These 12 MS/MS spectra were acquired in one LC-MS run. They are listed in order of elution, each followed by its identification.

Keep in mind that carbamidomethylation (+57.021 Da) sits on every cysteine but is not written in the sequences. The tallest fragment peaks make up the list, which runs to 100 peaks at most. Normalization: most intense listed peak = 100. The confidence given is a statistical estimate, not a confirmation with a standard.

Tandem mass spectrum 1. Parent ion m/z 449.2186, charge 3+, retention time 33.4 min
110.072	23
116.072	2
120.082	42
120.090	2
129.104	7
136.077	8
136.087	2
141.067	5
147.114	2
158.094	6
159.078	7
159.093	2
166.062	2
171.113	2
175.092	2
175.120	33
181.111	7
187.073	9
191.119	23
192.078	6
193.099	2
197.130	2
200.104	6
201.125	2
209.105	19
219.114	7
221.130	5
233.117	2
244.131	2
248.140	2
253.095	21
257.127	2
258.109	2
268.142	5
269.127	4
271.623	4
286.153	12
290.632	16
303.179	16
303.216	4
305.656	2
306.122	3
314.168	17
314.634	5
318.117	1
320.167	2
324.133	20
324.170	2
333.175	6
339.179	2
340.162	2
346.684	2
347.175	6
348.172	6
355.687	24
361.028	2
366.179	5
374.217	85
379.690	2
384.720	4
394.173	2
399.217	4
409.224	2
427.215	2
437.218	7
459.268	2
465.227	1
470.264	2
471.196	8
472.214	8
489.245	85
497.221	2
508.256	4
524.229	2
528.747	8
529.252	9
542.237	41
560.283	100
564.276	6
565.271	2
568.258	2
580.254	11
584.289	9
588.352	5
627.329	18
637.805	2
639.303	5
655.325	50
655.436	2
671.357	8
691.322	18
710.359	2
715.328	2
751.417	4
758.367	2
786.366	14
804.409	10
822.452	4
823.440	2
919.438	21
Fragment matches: y5 560.283 | y4 489.245 | y3 374.217 | b6 655.325 | immonium F 120.082 | b5 542.237 | y1 175.120 | immonium H 110.072 | a2 191.119 | y8 919.438 | int(HD) 253.095 | int(AHD) 324.133 | int(AH) 209.105 | y6 691.322 | a6 627.329 | y2 303.179 | b7 786.366 | y2-NH3 286.153 | y7 804.409 | int(AD) 187.073 | y9^2 M+1 529.252 | y4-NH3 472.214 | y9^2 528.747 | int(AD-CO) 159.078 | b2 219.114 | int(AH-CO) 181.111 | int(AHDL) 437.218 | int(AQ) 200.104 | y10^2 564.276 | y1-NH3 158.094 | int(HDL) 366.179 | a4 399.217 | b5^2 271.623 | b5-H2O 524.229 | b4 427.215 | y11^2 637.805 | a7 758.367 | int(ADA) 258.109 | int(HDLM) 497.221 | int(MAD) 318.117
Putative peptide: AFAHDLMADAQR (secure)
PTMs: none | Error: +7.1 ppm | Cleavages seen: 11 of 11 | Measured neutral mass: 1344.634 Da

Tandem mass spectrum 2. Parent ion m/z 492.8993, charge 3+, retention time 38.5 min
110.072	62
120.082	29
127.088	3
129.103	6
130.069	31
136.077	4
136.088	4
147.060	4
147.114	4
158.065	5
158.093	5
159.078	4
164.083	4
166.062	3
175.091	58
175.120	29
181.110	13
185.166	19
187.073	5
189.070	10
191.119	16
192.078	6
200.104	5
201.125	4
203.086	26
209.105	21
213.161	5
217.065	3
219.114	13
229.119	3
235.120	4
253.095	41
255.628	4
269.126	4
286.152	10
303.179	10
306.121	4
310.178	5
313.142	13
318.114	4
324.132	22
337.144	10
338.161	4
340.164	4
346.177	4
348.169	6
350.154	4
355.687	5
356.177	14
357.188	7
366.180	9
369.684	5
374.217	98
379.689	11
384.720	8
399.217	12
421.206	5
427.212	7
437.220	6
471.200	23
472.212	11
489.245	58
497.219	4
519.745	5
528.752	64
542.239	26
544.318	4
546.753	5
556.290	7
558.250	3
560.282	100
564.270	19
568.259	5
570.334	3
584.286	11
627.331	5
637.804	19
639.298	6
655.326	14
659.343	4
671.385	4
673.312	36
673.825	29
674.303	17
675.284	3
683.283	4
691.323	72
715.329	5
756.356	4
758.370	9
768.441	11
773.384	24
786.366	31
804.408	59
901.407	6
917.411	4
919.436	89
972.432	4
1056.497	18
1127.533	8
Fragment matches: y5 560.282 | y3 374.217 | y8 919.436 | y6 691.323 | y9^2 528.752 | immonium H 110.072 | y7 804.408 | a2 175.091 | y4 489.245 | int(HD) 253.095 | b7 786.366 | immonium F 120.082 | y1 175.120 | b2 203.086 | int(FAHD) 471.200 | int(AHD) 324.132 | int(AH) 209.105 | y10^2 564.270 | y11^2 637.804 | y9 1056.497 | y6-NH3 674.303 | int(AF-CO) 191.119 | int(FAH) 356.177 | int(AH-CO) 181.110 | int(AF) 219.114 | y2-NH3 286.152 | y2 303.179 | b6^2 337.144 | a7 758.370 | int(HDL) 366.180 | y10 1127.533 | int(AFAH) 427.212 | y3-NH3 357.188 | int(AHDL) 437.220 | int(AD) 187.073 | y9-H2O^2 519.745 | y1-NH3 158.093 | int(AQ) 200.104 | b3 350.154 | int(DL-CO) 201.125 | int(AD-CO) 159.078 | int(HDLM) 497.219 | b8 917.411 | int(MAD) 318.114 | b5 558.250 | int(DL) 229.119
Putative peptide: MAFAHDLMADAQR (secure)
PTMs: none | Error: +7.5 ppm | Cleavages seen: 11 of 12 | Measured neutral mass: 1475.676 Da

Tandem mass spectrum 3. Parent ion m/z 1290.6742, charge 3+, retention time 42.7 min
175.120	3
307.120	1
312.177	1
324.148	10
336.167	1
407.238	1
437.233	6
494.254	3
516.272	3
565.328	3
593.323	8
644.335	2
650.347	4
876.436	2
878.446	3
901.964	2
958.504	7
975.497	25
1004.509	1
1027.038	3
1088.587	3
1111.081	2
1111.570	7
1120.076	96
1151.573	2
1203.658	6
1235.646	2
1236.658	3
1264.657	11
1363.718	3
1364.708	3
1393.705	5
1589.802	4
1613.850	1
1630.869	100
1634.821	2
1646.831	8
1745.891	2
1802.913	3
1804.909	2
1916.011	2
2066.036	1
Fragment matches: y20^2 1120.076 | y8 975.497 | int(WH) 324.148 | y15 1646.831 | y18^2 958.504 | y20-NH3^2 1111.570 | int(WHL) 437.233 | y14 1589.802 | y17 1802.913 | y1 175.120 | y9 1088.587 | y4 516.272 | y10 M+1 1236.658 | y12 1363.718 | int(WHLG) 494.254 | y7 878.446 | int(KWHL) 565.328 | y19^2 1027.038 | y20-H2O^2 1111.081 | y17^2 901.964 | y10 1235.646 | y5 644.335 | y16 1745.891 | y18 1916.011 | b31^2 1613.850 | y2 312.177
Putative peptide: (ac)-AEVLAARGYLTGMAGKWHLGVGPEGAFLPPHQGFHR (probable)
PTMs: acetylation on the N-terminus | Error: +7.0 ppm | Cleavages seen: 16 of 35 | Measured neutral mass: 3869.001 Da

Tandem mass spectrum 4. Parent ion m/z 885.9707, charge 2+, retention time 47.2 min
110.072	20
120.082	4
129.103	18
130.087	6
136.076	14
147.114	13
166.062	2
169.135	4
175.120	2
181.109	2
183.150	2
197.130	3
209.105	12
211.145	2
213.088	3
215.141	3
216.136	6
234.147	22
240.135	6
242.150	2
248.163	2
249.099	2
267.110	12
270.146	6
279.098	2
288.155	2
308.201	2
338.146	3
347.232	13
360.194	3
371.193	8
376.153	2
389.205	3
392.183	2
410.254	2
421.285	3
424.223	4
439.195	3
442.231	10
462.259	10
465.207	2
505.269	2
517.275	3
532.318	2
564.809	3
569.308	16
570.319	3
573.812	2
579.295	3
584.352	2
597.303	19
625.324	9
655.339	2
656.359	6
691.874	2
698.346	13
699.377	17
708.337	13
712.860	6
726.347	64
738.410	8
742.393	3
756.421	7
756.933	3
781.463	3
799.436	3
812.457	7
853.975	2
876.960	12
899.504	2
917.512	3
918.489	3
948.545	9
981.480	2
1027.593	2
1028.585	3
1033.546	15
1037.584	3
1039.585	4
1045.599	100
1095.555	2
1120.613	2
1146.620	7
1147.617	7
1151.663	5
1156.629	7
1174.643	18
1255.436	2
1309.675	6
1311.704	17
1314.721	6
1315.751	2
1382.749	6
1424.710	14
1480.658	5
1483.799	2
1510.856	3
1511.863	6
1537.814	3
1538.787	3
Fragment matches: y9 1045.599 | b7 726.347 | y2 234.147 | immonium H 110.072 | b6 597.303 | y1-H2O 129.103 | y10 1174.643 | int(PPLLYD) 699.377 | y11 1311.704 | a6 569.308 | b10 1033.546 | b13 1424.710 | immonium Y 136.076 | y3 347.232 | b7-H2O 708.337 | y1 147.114 | int(AH) 209.105 | int(HE) 267.110 | prec-H2O^2 876.960 | y4 462.259 | b5-H2O 442.231 | y8 948.545 | y5 625.324 | b4-H2O 371.193 | y6 738.410 | b11 M+1 1147.617 | y10-H2O 1156.629 | b11 1146.620 | y12 1382.749 | b12 1309.675 | y11^2 656.359 | y1-NH3 130.087 | b3-H2O 270.146 | y2-H2O 216.136 | b13^2 712.860 | int(TAHE) 439.195 | int(AHE) 338.146 | int(PPLL) 421.285 | y13^2 742.393 | b6-H2O 579.295 | b4 389.205 | int(LT-H2O) 197.130 | y9-NH3 1028.585 | b10^2 517.275 | b14 1537.814 | b11-H2O^2 564.809 | int(LT) 215.141 | y9-H2O 1027.593 | y12^2 691.874 | b11^2 573.812 | y13 1483.799 | int(LLYD) 505.269 | int(YD) 279.098 | int(HE-H2O) 249.099 | int(LYD) 392.183 | b12^2 655.339 | int(PPLLY) 584.352 | int(PPL) 308.201 | b3 288.155 | int(AH-CO) 181.109 | int(PL) 211.145 | int(PL-CO) 183.150
Putative peptide: SSLTAHEPPLLYDLSK (secure)
PTMs: none | Error: +3.9 ppm | Cleavages seen: 12 of 15 | Measured neutral mass: 1769.927 Da

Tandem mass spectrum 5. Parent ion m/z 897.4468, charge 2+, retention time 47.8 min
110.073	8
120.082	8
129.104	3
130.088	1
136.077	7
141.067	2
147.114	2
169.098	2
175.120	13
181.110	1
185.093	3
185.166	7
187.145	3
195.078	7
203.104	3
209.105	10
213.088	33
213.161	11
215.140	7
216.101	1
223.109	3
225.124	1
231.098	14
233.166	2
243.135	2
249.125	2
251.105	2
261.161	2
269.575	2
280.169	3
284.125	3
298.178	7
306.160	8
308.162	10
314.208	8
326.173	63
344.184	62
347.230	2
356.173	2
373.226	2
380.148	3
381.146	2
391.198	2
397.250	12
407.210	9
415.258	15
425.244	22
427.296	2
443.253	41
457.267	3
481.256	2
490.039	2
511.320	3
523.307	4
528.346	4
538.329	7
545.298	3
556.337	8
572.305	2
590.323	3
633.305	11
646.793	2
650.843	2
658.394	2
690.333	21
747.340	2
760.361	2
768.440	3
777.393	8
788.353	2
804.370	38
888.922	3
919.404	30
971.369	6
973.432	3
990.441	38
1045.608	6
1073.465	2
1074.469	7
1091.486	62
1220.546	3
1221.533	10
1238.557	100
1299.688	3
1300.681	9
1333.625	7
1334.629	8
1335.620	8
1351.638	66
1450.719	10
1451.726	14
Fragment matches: y11 1238.557 | y12 1351.638 | b3-H2O 326.173 | y10 1091.486 | b3 344.184 | b4 443.253 | y7 804.370 | y9 990.441 | b2-H2O 213.088 | y8 919.404 | b4-H2O 425.244 | y6 690.333 | a4 415.258 | y13 M+1 1451.726 | b2 231.098 | y1 175.120 | y5 633.305 | int(LV) 213.161 | y11-NH3 1221.533 | y13 1450.719 | y3 407.210 | y2 306.160 | y12-NH3 M+1 1335.620 | b5 556.337 | y12-NH3 1334.629 | immonium F 120.082 | int(TLV) 314.208 | y12-H2O 1333.625 | int(TL) 215.140 | y10-NH3 1074.469 | int(LV-CO) 185.166 | b5-H2O 538.329 | a5 528.346 | int(TL-CO) 187.145 | y11-H2O 1220.546 | prec-NH3^2 888.922 | a2 203.104 | int(GPE) 284.125 | int(IF-CO) 233.166 | y10-H2O 1073.465 | int(FT) 249.125 | int(TLVI) 427.296 | int(IF) 261.161
Putative peptide: ETLVIFTADNGPETMR (secure)
PTMs: none | Error: +7.0 ppm | Cleavages seen: 13 of 15 | Measured neutral mass: 1792.879 Da

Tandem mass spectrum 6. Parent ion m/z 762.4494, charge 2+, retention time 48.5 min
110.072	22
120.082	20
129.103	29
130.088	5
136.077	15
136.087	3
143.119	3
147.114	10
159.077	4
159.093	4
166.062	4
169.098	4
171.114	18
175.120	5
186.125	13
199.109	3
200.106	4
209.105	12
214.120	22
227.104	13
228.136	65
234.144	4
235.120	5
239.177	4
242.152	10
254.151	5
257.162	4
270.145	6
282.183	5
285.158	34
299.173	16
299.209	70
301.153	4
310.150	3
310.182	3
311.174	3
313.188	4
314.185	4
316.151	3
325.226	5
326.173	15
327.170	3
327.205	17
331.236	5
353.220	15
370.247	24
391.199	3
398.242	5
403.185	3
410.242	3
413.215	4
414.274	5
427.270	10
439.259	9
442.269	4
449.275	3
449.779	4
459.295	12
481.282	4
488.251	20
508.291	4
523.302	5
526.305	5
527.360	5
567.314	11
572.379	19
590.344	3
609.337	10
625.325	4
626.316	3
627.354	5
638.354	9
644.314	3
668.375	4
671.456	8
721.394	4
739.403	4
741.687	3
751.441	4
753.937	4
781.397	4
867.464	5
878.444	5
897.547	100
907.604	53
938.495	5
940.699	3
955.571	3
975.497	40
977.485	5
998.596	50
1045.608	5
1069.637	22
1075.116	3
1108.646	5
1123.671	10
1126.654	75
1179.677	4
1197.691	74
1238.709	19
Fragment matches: y8 897.547 | y11 1126.654 | y12 1197.691 | a4 299.209 | b3 228.136 | y9 998.596 | int(GGVA) 285.158 | y1-H2O 129.103 | a5 370.247 | y10 1069.637 | int(GGV) 214.120 | y5 572.379 | b2 171.114 | b4 327.205 | int(VAGA) 299.173 | int(PEV) 326.173 | int(PE) 227.104 | y4 459.295 | int(PEVLQ) 567.314 | y1 147.114 | b8-H2O 609.337 | int(LQ) 242.152 | int(PEVL) 439.259 | int(PEVLQA) 638.354 | y6 671.456 | int(ATP) 270.145 | b5 398.242 | y1-NH3 130.088 | y3 331.236 | y11-H2O 1108.646 | b8 627.354 | b7 526.305 | int(AGAT) 301.153 | y12-H2O 1179.677 | int(QA) 200.106 | y4-NH3 442.269 | int(LQA) 313.188 | b7-H2O 508.291 | prec-NH3^2 753.937 | a2 143.119 | y12-H2O^2 590.344 | int(TP) 199.109 | y8^2 449.275 | int(GATP) 327.170
Putative peptide: LGGVAGATPEVLQALK (secure)
PTMs: none | Error: +8.1 ppm | Cleavages seen: 12 of 15 | Measured neutral mass: 1522.884 Da

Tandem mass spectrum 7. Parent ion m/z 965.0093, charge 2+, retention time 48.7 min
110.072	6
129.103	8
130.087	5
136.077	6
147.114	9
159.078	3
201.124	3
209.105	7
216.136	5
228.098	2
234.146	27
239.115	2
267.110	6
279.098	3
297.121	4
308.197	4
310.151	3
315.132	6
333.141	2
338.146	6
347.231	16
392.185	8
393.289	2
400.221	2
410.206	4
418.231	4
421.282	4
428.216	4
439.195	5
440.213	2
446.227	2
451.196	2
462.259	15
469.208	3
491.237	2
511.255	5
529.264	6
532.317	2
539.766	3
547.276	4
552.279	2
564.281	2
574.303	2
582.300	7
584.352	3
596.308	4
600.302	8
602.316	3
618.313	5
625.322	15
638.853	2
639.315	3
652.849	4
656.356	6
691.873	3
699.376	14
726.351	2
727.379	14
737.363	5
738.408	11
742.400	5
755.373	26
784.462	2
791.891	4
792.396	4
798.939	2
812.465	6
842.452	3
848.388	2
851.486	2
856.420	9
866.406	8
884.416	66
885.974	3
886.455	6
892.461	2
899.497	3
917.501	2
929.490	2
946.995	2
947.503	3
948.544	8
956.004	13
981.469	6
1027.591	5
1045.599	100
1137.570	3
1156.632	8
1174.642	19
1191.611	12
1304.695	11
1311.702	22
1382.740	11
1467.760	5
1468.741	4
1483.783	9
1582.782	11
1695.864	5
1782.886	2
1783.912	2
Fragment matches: y9 1045.599 | b9 884.416 | y2 234.146 | b8 755.373 | y11 1311.702 | y10 1174.642 | y3 347.231 | y4 462.259 | y5 625.322 | int(PPLLYD) 699.376 | a8 727.379 | prec-H2O^2 956.004 | b12 1191.611 | b15 1582.782 | b13 1304.695 | y6 738.408 | y12 1382.740 | y13 1483.783 | y1 147.114 | a9 856.420 | b7-H2O 600.302 | b9-H2O 866.406 | int(LYD) 392.185 | y1-H2O 129.103 | y8 948.544 | y10-H2O 1156.632 | int(AH) 209.105 | immonium H 110.072 | y11^2 656.356 | immonium Y 136.077 | b4-H2O 315.132 | int(AHE) 338.146 | int(HE) 267.110 | b6-H2O 529.264 | b10 981.469 | b7 618.313 | b14 1467.760 | b16 1695.864 | y13^2 742.400 | y9-H2O 1027.591 | y2-H2O 216.136 | y1-NH3 130.087 | int(TAHE) 439.195 | b8-H2O 737.363 | a5 418.231 | b13^2 652.849 | b12^2 596.308 | b15^2 M+1 792.396 | int(PPLL) 421.282 | b6 547.276 | b15^2 791.891 | int(PPL) 308.197 | b5-H2O 428.216 | y15^2 842.452 | y12^2 691.873 | y16^2 885.974 | int(PPLLY) 584.352 | b11^2 539.766 | int(TAH) 310.151 | int(YD) 279.098 | int(SL) 201.124 | b2 159.078 | b3-H2O 228.098 | b5 446.227 | b17 1782.886 | y14^2 798.939 | b4 333.141 | y7 851.486 | b10^2 491.237 | y17^2 929.490 | int(HE-CO) 239.115
Putative peptide: ASSSLTAHEPPLLYDLSK (secure)
PTMs: none | Error: +7.7 ppm | Cleavages seen: 17 of 17 | Measured neutral mass: 1928.004 Da

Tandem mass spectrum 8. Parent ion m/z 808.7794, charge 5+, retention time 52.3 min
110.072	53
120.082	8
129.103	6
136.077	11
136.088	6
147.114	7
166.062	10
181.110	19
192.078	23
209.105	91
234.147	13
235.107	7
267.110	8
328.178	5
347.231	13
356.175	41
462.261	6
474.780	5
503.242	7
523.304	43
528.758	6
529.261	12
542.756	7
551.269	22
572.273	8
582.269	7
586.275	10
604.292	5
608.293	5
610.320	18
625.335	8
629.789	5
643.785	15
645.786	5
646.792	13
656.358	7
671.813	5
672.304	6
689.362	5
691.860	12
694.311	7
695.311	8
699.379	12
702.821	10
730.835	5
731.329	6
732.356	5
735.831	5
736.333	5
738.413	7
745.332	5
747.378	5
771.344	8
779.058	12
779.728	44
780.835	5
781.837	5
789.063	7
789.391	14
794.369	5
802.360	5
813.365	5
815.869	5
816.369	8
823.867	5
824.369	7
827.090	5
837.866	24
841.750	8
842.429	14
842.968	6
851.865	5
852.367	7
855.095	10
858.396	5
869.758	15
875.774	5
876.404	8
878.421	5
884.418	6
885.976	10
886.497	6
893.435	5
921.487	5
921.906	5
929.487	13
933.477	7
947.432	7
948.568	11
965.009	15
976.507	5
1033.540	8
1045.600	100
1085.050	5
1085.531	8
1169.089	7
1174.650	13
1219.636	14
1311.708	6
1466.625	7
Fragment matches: y9 1045.600 | immonium H 110.072 | y9^2 523.304 | y18^2 965.009 | y17^2 929.487 | y2 234.147 | y10 1174.650 | y3 347.231 | int(PPLLYD) 699.379 | immonium Y 136.077 | y16^2 885.976 | immonium F 120.082 | y19^2 1033.540 | y6 738.413 | y1 147.114 | y11^2 656.358 | y1-H2O 129.103 | y11 1311.708 | y4 462.261 | y19^3 689.362 | y5-NH3 608.293 | y8^2 474.780
Putative peptide: (carb)-HFFTQGSAHSDTTADPACHASSSLTAHEPPLLYDLSK (probable)
PTMs: carbamylation on the N-terminus | Error: +4.0 ppm | Cleavages seen: 13 of 36 | Measured neutral mass: 4038.861 Da

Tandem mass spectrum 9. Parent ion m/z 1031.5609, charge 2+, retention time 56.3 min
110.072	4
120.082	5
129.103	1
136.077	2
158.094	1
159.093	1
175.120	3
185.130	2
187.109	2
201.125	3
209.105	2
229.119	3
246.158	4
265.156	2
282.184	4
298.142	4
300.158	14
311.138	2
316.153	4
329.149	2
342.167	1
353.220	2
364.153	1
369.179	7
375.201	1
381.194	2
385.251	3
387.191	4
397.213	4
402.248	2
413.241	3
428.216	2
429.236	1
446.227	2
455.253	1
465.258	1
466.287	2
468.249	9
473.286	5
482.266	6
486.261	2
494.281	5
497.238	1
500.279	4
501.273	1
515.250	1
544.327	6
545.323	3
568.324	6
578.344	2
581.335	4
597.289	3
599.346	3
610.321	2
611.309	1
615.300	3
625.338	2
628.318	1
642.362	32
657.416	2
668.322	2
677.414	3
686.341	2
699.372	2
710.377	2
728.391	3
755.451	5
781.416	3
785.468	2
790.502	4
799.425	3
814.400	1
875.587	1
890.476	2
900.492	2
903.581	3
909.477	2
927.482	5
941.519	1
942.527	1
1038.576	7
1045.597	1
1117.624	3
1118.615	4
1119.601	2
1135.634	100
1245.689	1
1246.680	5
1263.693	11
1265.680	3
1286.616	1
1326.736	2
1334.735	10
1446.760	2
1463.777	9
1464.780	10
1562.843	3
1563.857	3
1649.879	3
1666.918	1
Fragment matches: y10 1135.634 | y6 642.362 | b3 300.158 | y11 1263.693 | y13 M+1 1464.780 | y12 1334.735 | int(PGLEA) 468.249 | y13 1463.777 | y9 1038.576 | b5-H2O 482.266 | y10^2 568.324 | b9 927.482 | y7 755.451 | int(PPWL) 494.281 | y10-NH3 1118.615 | int(N(deam)LS-H2O) 298.142 | int(AN(deam)LS) 387.191 | b5 500.279 | b6-H2O 581.335 | y2 246.158 | int(PGLE) 397.213 | int(N(deam)LS) 316.153 | y15 1649.879 | y14 M+1 1563.857 | b7 728.391 | int(LS) 201.125 | y1 175.120 | b8-H2O 781.416 | b4 413.241 | int(N(deam)L) 229.119 | b8 799.425 | y10-H2O 1117.624 | y14 1562.843 | b6 599.346 | b9-H2O 909.477 | b2 185.130 | y6-NH3 625.338 | b7-H2O 710.377 | int(PPW) 381.194 | int(EAQ) 329.149 | int(VEAQ) 428.216 | int(SV) 187.109 | int(EAQ-H2O) 311.138 | y13-NH3 1446.760 | int(LSVE) 429.236 | y3 375.201 | immonium W 159.093 | y1-NH3 158.094 | y8 M+1 942.527 | y11-H2O 1245.689 | y8 941.519
Putative peptide: LAN(deam)LSVEAQPPWLPGLEAR (secure)
PTMs: deamidation on N3 | Error: +8.6 ppm | Cleavages seen: 15 of 18 | Measured neutral mass: 2061.107 Da

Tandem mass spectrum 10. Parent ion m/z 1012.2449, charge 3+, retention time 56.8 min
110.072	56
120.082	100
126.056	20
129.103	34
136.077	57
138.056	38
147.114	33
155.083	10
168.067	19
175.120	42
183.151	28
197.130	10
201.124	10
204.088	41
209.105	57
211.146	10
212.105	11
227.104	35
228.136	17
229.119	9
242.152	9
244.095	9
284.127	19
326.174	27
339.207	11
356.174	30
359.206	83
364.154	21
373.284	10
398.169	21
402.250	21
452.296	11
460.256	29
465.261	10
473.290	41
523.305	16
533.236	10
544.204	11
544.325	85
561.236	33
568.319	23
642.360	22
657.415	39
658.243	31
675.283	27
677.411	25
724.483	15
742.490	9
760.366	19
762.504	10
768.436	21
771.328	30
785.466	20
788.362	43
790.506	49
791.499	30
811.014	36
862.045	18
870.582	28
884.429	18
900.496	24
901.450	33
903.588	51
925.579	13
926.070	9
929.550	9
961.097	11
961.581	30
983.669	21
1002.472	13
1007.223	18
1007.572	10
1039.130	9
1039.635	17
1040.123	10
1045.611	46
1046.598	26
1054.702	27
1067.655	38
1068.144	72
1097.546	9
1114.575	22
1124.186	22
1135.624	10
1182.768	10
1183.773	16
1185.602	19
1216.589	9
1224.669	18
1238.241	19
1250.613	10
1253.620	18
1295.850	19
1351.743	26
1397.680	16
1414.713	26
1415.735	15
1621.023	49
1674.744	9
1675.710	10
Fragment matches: immonium Y 136.077 | y14 1621.023 | b7 788.362 | y14^2 811.014 | y1-H2O 129.103 | b5 561.236 | b8 901.450 | y1 147.114 | y7 870.582 | b6 675.283 | y9 1054.702 | int(PEV) 326.174 | b15 1414.713 | y22^2 1124.186 | y8 983.669 | b4 398.169 | b3 284.127 | b12 1185.602 | a7 760.366 | y11 1295.850 | b8-NH3 884.429 | int(LGG) 228.136 | y20^2 M+1 1039.635 | b15-NH3 1397.680 | b5-NH3 544.204 | y18^2 961.097 | b2 155.083 | y10 1182.768 | y3 373.284 | a5 533.236 | y20^2 1039.130 | y6 742.490 | b11-NH3 1097.546
Putative peptide: PGENYNLLGGVAGATPEVLQALKQLQLLK (secure)
PTMs: none | Error: +8.8 ppm | Cleavages seen: 19 of 28 | Measured neutral mass: 3033.713 Da

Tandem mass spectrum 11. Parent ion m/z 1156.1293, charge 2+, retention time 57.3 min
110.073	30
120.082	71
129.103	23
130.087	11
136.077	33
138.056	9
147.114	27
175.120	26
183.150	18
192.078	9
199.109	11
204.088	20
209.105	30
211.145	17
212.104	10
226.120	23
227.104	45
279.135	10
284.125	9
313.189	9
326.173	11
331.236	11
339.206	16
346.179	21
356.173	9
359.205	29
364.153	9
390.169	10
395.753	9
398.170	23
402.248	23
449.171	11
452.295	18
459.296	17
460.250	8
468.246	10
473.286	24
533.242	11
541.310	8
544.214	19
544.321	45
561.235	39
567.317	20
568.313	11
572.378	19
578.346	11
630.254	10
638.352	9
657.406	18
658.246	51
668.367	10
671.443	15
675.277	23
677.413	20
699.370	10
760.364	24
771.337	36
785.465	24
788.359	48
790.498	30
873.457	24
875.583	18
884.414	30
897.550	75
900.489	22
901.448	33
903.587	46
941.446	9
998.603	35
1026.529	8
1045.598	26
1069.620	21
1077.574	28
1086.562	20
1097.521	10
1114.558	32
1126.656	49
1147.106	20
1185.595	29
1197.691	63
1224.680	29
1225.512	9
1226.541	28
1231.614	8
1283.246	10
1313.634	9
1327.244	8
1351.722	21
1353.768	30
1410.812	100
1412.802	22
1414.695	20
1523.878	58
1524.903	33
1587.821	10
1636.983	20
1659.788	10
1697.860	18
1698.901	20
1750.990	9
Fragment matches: y15 1410.812 | y8 897.550 | y12 1197.691 | y16 1523.878 | b6-NH3 658.246 | y11 1126.656 | b7 788.359 | int(PE) 227.104 | b5 561.235 | b7-NH3 771.337 | y9 998.603 | b8 901.448 | immonium Y 136.077 | b11 1114.558 | b8-NH3 884.414 | y14 1353.768 | b12 1185.595 | y1 147.114 | a8 873.457 | a7 760.364 | b4 398.170 | y1-H2O 129.103 | b6 675.277 | y10 1069.620 | a11 1086.562 | y17 1636.983 | int(PEVLQ) 567.317 | prec-H2O^2 1147.106 | b15 1414.695 | y5 572.378 | b5-NH3 544.214 | y4 459.296 | y6 671.443 | y1-NH3 130.087 | a5 533.242 | y3 331.236 | int(PEV) 326.173 | int(TP) 199.109 | b11-NH3 1097.521 | b14 1313.634 | y18 1750.990 | int(PEVLQA) 638.352 | int(LQA) 313.189 | b9-NH3 941.446 | b3 284.125
Putative peptide: PGENYNLLGGVAGATPEVLQALK (secure)
PTMs: none | Error: +9.6 ppm | Cleavages seen: 17 of 22 | Measured neutral mass: 2310.244 Da

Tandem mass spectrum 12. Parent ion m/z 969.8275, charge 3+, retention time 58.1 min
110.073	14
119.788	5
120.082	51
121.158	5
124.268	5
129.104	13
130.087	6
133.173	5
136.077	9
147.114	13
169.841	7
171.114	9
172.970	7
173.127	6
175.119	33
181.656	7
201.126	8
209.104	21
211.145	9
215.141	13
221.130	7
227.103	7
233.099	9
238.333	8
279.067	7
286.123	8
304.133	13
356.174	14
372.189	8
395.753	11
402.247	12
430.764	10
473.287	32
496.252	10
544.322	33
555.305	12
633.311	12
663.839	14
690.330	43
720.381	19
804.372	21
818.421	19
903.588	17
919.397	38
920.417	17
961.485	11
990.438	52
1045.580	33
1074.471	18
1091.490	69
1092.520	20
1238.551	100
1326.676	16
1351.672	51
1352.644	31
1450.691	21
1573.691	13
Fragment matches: y11 1238.551 | y10 1091.490 | y9 990.438 | immonium F 120.082 | y6 690.330 | y8 919.397 | y1 175.119 | y7 804.372 | y13 1450.691 | y10-NH3 1074.471 | b13-H2O 1326.676 | b3 304.133 | int(TL) 215.141 | y5 633.311 | int(IG) 171.114 | b2 233.099 | b3-H2O 286.123 | int(PE) 227.103
Putative peptide: MTAIGDLGLLEETLVIFTADNGPETMR (probable)
PTMs: none | Error: +6.9 ppm | Cleavages seen: 11 of 26 | Measured neutral mass: 2906.461 Da

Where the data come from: The sample was obtained from Homo sapiens. These are HCD spectra.